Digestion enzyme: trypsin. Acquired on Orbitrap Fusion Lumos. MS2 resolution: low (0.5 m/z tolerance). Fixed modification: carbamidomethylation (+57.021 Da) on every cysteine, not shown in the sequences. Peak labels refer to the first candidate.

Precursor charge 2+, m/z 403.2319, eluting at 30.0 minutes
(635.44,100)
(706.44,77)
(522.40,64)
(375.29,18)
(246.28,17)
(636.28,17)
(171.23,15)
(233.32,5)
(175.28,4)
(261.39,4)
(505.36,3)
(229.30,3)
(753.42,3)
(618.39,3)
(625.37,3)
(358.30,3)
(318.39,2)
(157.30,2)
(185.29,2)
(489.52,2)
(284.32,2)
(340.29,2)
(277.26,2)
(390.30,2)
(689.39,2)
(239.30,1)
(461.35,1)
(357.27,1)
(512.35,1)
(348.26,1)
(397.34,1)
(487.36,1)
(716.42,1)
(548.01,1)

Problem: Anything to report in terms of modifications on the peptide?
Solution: No.

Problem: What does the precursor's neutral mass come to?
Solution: Applying (m/z − 1.00728) × 2 yields 804.449 Da.

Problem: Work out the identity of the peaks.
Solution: 157.30 y1-H2O+; 171.23 b2+; 175.28 y1+; 229.30 y2-NH3+; 246.28 y2+; 284.32 b3+; 318.39 y5++; 358.30 y3-NH3+; 375.29 y3+; 505.36 y4-NH3+; 522.40 y4+; 618.39 y5-NH3+; 635.44 y5+; 636.28 y5+ isotope; 706.44 y6+

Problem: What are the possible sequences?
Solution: VALFEAR
P(correct): 99%
Not ruled out: n/a